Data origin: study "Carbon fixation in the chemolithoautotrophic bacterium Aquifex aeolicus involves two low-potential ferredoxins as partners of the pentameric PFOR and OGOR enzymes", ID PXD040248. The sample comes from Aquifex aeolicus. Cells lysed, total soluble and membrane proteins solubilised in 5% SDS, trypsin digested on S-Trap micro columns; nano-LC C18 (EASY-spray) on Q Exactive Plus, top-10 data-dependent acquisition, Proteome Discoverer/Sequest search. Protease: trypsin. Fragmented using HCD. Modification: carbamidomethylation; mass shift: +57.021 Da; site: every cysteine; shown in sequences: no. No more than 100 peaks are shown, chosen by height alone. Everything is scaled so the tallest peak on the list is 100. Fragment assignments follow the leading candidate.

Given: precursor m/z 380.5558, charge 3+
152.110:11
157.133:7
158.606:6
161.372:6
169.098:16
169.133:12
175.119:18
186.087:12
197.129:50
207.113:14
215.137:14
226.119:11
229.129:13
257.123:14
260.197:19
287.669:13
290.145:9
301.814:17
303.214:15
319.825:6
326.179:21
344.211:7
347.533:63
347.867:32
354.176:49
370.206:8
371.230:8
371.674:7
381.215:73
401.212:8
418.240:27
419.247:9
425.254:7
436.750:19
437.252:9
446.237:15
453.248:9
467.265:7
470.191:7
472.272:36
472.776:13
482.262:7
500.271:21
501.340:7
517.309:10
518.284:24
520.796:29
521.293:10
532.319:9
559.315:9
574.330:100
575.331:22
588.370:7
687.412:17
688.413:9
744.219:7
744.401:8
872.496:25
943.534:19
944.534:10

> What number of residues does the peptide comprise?
Residue count: 12.

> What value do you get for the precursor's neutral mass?
The neutral mass is 1138.646 Da, from (m/z − 1.00728) × 3.

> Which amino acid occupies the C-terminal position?
K, lysine.

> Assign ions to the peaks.
303.214 y2 +RK, 152.110 y2++, 418.240 y3 +D, 517.309 y4 +V, 574.330 y5 +G, 287.669 y5++, 687.412 y6 +L, 344.211 y6++, 872.496 y9 +GGA, 436.750 y9++, 943.534 y10 +A, 472.272 y10++, 520.796 y11++ +P, 347.533 y11+++, 197.129 b2 +VP, 453.248 b6, 401.212 y3-NH3, 169.133 a2, 425.254 a6, 169.098 int PA, 186.087 int AGG, 226.119 int PAG, 257.123 int AGGA, 354.176 int PAGGA, 467.265 int PAGGAL, 347.867 y11+++ isotope, 419.247 y3 isotope, 437.252 y9++ isotope, 472.776 y10++ isotope, 521.293 y11++ isotope, 575.331 y5 isotope, 688.413 y6 isotope, 944.534 y10 isotope

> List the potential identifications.
VPAGGALGVDRK - 0.99